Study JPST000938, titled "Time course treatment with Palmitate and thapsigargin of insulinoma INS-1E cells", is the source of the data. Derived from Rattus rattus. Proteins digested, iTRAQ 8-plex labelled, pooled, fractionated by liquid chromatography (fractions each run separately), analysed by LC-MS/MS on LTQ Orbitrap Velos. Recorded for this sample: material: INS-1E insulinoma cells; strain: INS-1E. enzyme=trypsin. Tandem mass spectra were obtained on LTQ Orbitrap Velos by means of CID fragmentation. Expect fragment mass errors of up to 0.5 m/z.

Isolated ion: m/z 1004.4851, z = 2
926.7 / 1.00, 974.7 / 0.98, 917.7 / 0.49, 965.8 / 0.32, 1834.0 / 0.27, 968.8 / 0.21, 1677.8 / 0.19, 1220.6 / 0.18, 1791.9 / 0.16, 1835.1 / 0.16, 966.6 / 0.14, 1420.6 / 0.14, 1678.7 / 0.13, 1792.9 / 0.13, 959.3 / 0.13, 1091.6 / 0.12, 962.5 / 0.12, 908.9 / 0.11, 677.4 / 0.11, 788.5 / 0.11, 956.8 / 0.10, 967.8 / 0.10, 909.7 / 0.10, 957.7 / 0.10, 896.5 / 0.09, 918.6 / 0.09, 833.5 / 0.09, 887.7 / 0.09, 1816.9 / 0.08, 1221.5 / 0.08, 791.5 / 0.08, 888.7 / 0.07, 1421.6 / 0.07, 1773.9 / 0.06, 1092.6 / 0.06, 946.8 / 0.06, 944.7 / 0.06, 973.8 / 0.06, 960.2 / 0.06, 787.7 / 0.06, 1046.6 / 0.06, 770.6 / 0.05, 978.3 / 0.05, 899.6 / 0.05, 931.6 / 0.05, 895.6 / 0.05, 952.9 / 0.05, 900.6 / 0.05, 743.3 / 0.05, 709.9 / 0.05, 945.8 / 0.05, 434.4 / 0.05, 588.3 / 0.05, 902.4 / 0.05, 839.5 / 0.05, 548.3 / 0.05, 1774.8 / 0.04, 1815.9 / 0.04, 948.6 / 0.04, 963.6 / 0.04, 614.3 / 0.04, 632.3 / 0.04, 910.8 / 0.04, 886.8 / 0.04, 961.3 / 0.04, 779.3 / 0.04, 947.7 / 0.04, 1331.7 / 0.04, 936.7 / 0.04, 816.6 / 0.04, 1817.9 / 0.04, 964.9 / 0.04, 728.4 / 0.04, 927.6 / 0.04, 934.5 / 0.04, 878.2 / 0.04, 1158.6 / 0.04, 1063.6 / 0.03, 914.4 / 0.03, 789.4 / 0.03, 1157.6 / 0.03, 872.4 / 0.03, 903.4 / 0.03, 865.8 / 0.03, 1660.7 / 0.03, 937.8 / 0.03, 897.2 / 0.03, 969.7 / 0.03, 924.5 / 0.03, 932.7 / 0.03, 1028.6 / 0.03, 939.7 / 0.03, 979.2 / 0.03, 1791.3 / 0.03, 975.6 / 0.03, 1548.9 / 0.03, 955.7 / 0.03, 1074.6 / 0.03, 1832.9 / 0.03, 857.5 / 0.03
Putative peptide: [iTRAQ8plex]-ENEREEEAEQERR
Confidence: high, 99%
Theoretical neutral mass: 2006.9560 Da; Backbone bonds with an ion: 10 of 12; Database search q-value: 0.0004; Neutral mass: 2006.956 Da; Residues the ladder does not order: A8-E9, Q10-E11
Peak labels:
ion	m/z
y6	788.5
y8 +EE	1046.6
y10 +RE	1331.7
b1 +[iTRAQ8plex]-E	434.4
b2 +N	548.3
b3 +E	677.4
b4 +R	833.5
b5 +E	962.5
b6 +E	1091.6
b7 +E	1220.6
b9 +AE	1420.6
b11 +QE	1677.8
b12 +R	1834.0
y8-H2O	1028.6
y9-H2O	1157.6
y9-NH3	1158.6
b6-NH3	1074.6
b11-NH3	1660.7
b12-H2O	1815.9
b12-NH3	1816.9
a5	934.5
y7 or b12 2+	917.7
y6 iso1	789.4
b5 iso1	963.6
b6 iso1	1092.6
b7 iso1	1221.5
b9 iso1	1421.6
b11 iso1	1678.7
b12-NH3 iso1	1817.9
b12 iso1	1835.1